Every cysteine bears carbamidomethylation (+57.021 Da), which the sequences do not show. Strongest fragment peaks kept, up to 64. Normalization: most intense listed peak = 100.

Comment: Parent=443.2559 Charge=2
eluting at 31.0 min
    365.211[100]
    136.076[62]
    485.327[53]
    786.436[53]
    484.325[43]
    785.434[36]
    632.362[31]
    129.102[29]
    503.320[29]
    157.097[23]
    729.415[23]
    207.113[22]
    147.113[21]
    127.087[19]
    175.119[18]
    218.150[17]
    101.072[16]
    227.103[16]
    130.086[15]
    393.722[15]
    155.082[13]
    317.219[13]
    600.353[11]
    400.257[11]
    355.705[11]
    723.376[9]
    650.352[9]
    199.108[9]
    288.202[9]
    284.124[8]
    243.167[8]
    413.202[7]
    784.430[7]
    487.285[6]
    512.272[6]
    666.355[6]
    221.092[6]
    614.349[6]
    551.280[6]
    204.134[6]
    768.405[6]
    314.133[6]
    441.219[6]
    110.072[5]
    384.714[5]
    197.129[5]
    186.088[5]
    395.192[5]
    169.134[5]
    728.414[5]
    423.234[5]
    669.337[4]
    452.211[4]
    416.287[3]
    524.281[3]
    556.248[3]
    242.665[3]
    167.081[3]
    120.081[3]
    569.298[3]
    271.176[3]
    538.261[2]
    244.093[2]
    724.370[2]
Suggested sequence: VGPESVVAK - 99%
Mods: none; Theoretical neutral mass: 884.4967 Da; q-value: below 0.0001; Protein match: Tenascin-X (TNXB, P22105); Location: 1338-1346; Observed mass: 884.497 Da; Order not shown by the fragments: none
Assigned peaks:
- 147.11: y1 +K
- 218.15: y2 +A
- 317.22: y3 +V
- 416.29: y4 +V
- 503.32: y5 +S
- 632.36: y6 +E
- 729.42: y7 +P
- 365.21: y7 2+
- 786.44: y8 +G
- 393.72: y8 2+
- 157.10: b2 +VG
- 569.30: b6
- 130.09: y1-NH3
- 614.35: y6-H2O
- 384.71: y8-H2O 2+
- 452.21: b5-H2O
- 551.28: b6-H2O
- 650.35: b7-H2O
- 129.10: a2
- 127.09: int. GP-CO
- 155.08: int. GP
- 199.11: int. PE-CO
- 227.10: int. PE
- 284.12: int. GPE
- 314.13: int. PES
- 413.20: int. PESV
- 512.27: int. PESVV

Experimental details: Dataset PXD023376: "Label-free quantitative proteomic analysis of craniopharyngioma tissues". Species of origin: Homo sapiens. Sample conditions: material: tumor tissue; clinical group: papillary craniopharyngioma. Protease for the digest: trypsin. Acquired on Q Exactive Plus with HCD.